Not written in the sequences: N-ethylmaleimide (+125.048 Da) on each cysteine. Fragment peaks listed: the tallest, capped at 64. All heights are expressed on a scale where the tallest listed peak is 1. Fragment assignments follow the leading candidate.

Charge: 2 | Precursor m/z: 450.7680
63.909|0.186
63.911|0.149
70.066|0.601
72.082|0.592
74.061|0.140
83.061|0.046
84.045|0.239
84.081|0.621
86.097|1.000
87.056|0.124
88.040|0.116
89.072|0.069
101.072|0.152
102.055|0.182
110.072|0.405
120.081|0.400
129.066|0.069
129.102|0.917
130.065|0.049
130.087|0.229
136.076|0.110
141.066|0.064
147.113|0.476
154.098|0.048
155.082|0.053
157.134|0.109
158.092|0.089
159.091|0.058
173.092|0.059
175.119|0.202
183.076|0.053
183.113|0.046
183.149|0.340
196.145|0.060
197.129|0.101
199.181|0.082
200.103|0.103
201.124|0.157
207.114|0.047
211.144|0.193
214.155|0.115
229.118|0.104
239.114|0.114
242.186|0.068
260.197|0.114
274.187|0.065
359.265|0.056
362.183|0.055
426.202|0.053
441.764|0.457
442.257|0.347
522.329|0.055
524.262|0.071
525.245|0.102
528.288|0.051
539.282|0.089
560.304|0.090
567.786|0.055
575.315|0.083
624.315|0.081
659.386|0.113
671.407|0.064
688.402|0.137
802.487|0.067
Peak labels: {"86.10": "immonium L/I", "129.10": "y1-H2O", "84.08": "immonium K-NH3", "72.08": "immonium V", "147.11": "y1", "441.76": "precursor-H2O^2+", "110.07": "immonium H", "442.26": "precursor-NH3^2+", "84.05": "immonium Q-NH3", "130.09": "y1-NH3", "101.07": "a1", "214.16": "a2", "260.20": "y2", "659.39": "y5", "136.08": "immonium Y", "525.25": "b4-NH3", "624.32": "b5-NH3", "524.26": "b4-H2O", "242.19": "y2-H2O", "359.27": "y3", "362.18": "b3-NH3", "522.33": "y4"}
Leading candidate: QIHYVLK, 99%
Monoisotopic mass: 899.5229 Da; Mass error: -1.6 ppm; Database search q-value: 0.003; Organism: Drosophila melanogaster; Neutral mass: 899.521 Da

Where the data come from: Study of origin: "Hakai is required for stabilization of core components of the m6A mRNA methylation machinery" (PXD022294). Source organism: Drosophila melanogaster. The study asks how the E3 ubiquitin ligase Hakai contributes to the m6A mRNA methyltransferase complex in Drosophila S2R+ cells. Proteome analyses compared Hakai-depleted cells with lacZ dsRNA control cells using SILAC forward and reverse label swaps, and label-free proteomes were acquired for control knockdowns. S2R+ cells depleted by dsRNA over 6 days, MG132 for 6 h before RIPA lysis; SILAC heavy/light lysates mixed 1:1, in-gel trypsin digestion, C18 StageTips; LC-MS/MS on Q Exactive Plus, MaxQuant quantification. Conditions of this sample: strain: S2R+; material: cells; genotype: control knockdown (lacZ dsRNA). The protease here was trypsin. Instrument: Q Exactive Plus; fragmentation: HCD.